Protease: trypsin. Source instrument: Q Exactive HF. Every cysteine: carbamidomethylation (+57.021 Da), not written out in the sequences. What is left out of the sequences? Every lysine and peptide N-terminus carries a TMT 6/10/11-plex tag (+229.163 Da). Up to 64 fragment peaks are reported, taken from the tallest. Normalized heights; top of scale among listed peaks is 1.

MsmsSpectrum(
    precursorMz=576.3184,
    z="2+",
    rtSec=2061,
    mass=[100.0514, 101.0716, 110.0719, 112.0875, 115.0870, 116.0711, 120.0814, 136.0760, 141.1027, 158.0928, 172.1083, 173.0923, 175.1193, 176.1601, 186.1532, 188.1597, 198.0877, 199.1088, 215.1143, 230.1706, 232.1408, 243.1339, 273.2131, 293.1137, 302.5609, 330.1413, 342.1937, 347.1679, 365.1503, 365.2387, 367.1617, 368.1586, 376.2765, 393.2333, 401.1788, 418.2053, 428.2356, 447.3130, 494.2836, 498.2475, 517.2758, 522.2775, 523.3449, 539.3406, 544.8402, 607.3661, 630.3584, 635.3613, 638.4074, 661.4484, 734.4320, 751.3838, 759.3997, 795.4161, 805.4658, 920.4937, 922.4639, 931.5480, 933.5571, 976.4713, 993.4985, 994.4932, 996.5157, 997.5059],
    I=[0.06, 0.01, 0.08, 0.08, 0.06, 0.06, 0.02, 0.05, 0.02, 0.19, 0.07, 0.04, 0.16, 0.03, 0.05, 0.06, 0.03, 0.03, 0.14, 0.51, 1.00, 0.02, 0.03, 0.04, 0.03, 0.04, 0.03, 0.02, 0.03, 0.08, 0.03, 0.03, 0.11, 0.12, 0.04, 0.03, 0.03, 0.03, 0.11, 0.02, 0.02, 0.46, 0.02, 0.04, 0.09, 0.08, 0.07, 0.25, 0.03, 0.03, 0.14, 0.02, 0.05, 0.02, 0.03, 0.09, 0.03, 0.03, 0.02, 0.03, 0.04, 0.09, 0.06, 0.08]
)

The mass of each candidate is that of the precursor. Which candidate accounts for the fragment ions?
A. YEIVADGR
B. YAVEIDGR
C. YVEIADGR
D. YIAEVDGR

YEIVADGR, candidate A.

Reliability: confident, 99%
Identified fragments: 175.1193 is y1 | 232.1408 is y2 | 347.1679 is y3 | 418.2053 is y4 | 517.2758 is y5 | 630.3584 is y6 | 759.3997 is y7 | 393.2333 is b1 | 522.2775 is b2 | 635.3613 is b3 | 734.4320 is b4 | 805.4658 is b5 | 920.4937 is b6 | 158.0928 is y1-NH3 | 215.1143 is y2-NH3 | 330.1413 is y3-NH3 | 401.1788 is y4-NH3 | 365.2387 is a1 | 494.2836 is a2 | 607.3661 is a3 | 243.1339 is int(EI) | 112.0875 is Imm-R-NH3 | 136.0760 is Imm-Y | 230.1706 is intact tag